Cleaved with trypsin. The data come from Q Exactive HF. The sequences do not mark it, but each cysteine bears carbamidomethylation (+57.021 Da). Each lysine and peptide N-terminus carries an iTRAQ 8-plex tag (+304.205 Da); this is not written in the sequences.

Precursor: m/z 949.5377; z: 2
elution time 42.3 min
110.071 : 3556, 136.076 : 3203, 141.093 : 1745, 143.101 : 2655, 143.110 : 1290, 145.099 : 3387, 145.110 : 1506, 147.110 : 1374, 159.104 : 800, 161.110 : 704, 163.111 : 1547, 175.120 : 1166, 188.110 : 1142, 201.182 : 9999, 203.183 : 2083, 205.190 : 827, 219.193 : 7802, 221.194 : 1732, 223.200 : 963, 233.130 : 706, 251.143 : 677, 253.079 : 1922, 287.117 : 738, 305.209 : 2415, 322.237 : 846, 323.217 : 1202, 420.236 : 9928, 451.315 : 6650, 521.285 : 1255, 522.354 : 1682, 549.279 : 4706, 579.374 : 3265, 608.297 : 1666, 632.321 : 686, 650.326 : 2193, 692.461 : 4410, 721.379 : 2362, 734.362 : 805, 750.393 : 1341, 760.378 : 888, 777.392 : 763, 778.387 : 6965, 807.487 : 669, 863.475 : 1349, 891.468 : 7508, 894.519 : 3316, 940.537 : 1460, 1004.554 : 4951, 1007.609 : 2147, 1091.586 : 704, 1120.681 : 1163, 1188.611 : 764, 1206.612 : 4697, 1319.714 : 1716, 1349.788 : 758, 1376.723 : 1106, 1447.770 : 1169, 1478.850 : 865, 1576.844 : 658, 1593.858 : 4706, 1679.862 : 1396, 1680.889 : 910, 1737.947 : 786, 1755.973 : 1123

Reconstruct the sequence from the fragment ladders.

Precursor neutral mass is 1897.061 Da (m/z 949.5377, charge state 2+).

y-ion ladder, read starting at the C-terminus, from H2O plus a proton (19.018):
y1 451.315: +432.297 = K(+304.21)
y2 522.354: +71.039 = A
y3 579.374: +57.020 = G
y4 692.461: +113.087 = L/I
y5 807.487: +115.026 = D
y6 894.519: +87.032 = S
y7 1007.609: +113.090 = L/I
y8 1120.681: +113.072 = L/I
y10 1349.788: +229.107 = a gap, perhaps Q + T
y11 1478.850: +129.062 = E
Delta (MH+ - last y): 419.22 = D with the terminal +304.21

b-ion ladder, read starting at the N-terminus, from a single proton (1.007):
b1 420.236: +419.229 = D with the terminal +304.21
b2 549.279: +129.043 = E
b3 650.326: +101.047 = T
b4 778.387: +128.061 = Q
b5 891.468: +113.081 = L/I
b6 1004.554: +113.086 = L/I
b7 1091.586: +87.032 = S
b8 1206.612: +115.026 = D
b9 1319.714: +113.102 = L/I
b10 1376.723: +57.009 = G
b11 1447.770: +71.047 = A
Last b ion to MH+ minus water: 432.29 = K(+304.21)

Spectrum assigned to DETQIISDLGAK (calc. 1897.062 Da). The mass differences alone cannot distinguish L from I.

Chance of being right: 99%
Interpreted peaks: b1 = 420.236, y1 = 451.315, a2 = 521.285, y2 = 522.354, b2 = 549.279, y3 = 579.374, b3-H2O = 632.321, b3 = 650.326, y4 = 692.461, a4 = 750.393, b4-H2O = 760.378, b4 = 778.387, y5 = 807.487, a5 = 863.475, b5 = 891.468, y6 = 894.519, p-H2O++ = 940.537, b6 = 1004.554, y7 = 1007.609, b7 = 1091.586, y8 = 1120.681, b8-H2O = 1188.611, b8 = 1206.612, b9 = 1319.714, y10 = 1349.788, b10 = 1376.723, b11 = 1447.770, y11 = 1478.850